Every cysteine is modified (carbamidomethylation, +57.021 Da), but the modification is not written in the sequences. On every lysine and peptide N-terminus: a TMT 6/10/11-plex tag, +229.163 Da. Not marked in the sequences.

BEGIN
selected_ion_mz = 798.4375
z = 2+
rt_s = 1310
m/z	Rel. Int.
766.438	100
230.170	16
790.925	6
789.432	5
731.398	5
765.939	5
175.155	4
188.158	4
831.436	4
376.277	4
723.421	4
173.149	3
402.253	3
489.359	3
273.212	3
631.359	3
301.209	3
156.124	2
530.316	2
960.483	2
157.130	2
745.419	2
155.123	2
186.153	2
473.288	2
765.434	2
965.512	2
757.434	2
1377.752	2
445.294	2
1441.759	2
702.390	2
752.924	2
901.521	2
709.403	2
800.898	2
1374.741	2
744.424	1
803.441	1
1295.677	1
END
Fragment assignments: prec-CH4SO++ (766.438), tag ion (230.170), prec-H2O++ (789.432), b7 (831.436), y1 (376.277), b2 (402.253), y2 (489.359), a1 (273.212), b5 (631.359), b1 (301.209), b4 (530.316), b8 (960.483), b3 (473.288), y4 (765.434), y6 (965.512), a3 (445.294), b6 (702.390), y6-CH4SO (901.521), a7 (803.441), y10 (1295.677)
ID: ATAGTAEEM[Oxidation]LK, 99%
Mods: oxidation on M9
Intensity explained: 75%
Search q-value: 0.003

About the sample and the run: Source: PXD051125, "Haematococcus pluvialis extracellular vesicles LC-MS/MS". Sample conditions: organism: Haematococcus pluvialis; material: extracellular vesicles from culture medium; treatment: high light (350 µmol/m2/s) and sodium acetate (45 mM) stress; extract: exosome protein extraction kit, tryptic peptides; method: TMT labelling, HPLC fractionation, LC-MS/MS. The protein sample was treated with trypsin for digestion.